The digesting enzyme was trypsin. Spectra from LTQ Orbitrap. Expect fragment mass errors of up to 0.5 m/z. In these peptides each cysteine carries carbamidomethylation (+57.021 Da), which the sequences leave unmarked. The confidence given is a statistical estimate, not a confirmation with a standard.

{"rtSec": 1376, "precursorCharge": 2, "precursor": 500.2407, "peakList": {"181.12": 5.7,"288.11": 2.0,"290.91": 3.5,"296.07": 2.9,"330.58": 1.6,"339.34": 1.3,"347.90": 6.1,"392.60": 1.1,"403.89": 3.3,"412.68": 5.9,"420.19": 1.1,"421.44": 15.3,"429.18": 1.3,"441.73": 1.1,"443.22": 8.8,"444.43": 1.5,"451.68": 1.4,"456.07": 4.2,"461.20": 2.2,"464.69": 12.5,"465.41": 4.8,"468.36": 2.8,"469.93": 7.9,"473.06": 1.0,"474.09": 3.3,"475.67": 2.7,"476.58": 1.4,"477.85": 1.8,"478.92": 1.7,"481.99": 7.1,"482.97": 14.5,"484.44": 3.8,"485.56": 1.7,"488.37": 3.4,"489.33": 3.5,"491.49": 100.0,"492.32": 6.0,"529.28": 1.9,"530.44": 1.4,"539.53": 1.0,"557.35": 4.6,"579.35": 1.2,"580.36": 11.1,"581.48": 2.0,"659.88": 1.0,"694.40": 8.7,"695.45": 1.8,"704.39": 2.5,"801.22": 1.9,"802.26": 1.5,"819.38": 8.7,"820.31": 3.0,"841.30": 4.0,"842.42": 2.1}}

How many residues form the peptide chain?
The peptide has 8 residues.

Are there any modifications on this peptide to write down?
Yes, report a heavy SILAC label on R8.

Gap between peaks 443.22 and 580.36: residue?
That is a gap of 137.14, so it matches histidine (H) (residue mass 137.06).

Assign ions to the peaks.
{"181.12": "y1 +R[Label:13C(6)]", "296.07": "y2 +D", "443.22": "y3 +F", "580.36": "y4 +H", "290.91": "y4 2+", "694.40": "y5 +N", "347.90": "y5 2+", "841.30": "y6 +F", "421.44": "y6 2+", "464.69": "y7 2+ +S", "557.35": "b5", "704.39": "b6 +F", "819.38": "b7 +D", "491.49": "parent-H2O 2+", "581.48": "y4 isotope", "695.45": "y5 isotope", "820.31": "b7 isotope", "842.42": "y6 isotope"}

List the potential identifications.
ASFNHFDR[Label:13C(6)]
Conf.: 99%

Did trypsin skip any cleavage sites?
Zero missed sites.

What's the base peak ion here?
That peak, m/z 491.49, is parent-H2O 2+: the whole peptide after loss of water.